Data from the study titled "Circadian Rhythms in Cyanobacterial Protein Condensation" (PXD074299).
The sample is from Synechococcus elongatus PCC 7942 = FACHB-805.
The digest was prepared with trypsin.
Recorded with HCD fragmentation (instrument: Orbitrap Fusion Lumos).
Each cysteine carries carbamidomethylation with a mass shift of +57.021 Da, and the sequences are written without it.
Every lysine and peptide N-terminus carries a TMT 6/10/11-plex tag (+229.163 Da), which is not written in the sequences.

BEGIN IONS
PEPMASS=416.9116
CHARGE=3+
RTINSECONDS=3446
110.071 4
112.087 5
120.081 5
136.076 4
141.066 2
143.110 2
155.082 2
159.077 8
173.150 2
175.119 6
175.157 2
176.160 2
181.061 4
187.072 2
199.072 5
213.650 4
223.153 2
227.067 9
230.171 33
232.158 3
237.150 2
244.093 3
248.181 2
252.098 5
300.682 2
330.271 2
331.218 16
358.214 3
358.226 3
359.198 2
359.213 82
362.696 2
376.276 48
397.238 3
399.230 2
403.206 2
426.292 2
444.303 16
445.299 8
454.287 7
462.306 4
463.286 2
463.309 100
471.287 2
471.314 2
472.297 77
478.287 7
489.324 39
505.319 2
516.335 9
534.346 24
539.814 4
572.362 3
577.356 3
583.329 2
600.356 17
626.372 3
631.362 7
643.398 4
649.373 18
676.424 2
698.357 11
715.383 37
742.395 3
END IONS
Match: ELQDASK (99%)
Formula: C48[13C]8H95N11[15N]2O18; Precursor error: +0.2 ppm; Matched intensity: 77%; Backbone bonds with an ion: 6 of 6; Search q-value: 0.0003; From protein: SpoVT-AbrB domain-containing protein (Synpcc7942_2255, Q31KY4); Residues: 22-28; Measured neutral mass: 1247.713 Da; Order taken from the database: none
Peak assignments:
y2 463.31
b1 359.21
b2 472.30
y1 376.28
b4 715.38
whole tag 230.17
y3 534.35
y4 649.37
b3 600.36
a2 444.30
a1 331.22
b4-NH3 698.36
y3-H2O 516.34
AS internal 159.08
y2-H2O 445.30
y4-H2O 631.36
b2-H2O 454.29
a3 572.36
QD internal 244.09
y2^2 232.16
y2-H2O^2 223.15
DA internal 187.07
AS-H2O internal 141.07
b3-NH3 583.33